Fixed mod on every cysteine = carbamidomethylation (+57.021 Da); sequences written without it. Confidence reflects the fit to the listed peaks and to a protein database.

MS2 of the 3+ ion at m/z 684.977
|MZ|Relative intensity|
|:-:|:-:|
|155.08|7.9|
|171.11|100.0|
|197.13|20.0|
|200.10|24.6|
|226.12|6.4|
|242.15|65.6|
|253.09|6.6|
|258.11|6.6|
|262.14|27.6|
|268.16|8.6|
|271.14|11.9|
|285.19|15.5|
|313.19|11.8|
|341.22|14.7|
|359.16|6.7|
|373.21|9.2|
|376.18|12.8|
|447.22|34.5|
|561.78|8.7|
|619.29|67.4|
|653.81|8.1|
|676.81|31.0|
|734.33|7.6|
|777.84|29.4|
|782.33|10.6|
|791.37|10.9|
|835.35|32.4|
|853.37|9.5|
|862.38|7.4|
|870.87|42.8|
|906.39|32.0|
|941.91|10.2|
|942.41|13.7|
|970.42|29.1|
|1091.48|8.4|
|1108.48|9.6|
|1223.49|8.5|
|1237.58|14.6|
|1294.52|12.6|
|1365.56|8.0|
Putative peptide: LGAAADSDN[Deamidated]DRIAYGDANDK (confidence 99%)
Molecular formula: C83H129N25O36
Share of listed intensity explained: 82%
Backbone bonds with an ion: 15 of 19
From protein: Hemolymph protein (Q05432)
Measured neutral mass: 2051.909 Da
Fragment assignments: 262.14 y2 | 376.18 y3 | 447.22 y4 | 782.33 y7 | 853.37 y8 | 561.78 y10++ | 1237.58 y11 | 619.29 y11++ | 676.81 y12++ | 734.33 y13++ | 777.84 y14++ | 835.35 y15++ | 870.87 y16++ | 906.39 y17++ | 941.91 y18++ | 970.42 y19++ | 171.11 b2 | 242.15 b3 | 313.19 b4 | 359.16 y3-NH3 | 285.19 a4 | 200.10 GAA internal | 258.11 AAD internal | 271.14 GAAA internal | 942.41 y18++ iso1

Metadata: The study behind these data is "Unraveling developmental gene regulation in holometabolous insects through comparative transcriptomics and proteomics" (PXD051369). This sample is of Bombyx mori origin. Conditions of this sample: material: whole animal; time: egg, freshly laid (white); stage: egg. Digestion of the proteins employed trypsin. How were the spectra acquired? On Orbitrap Exploris 480, using HCD.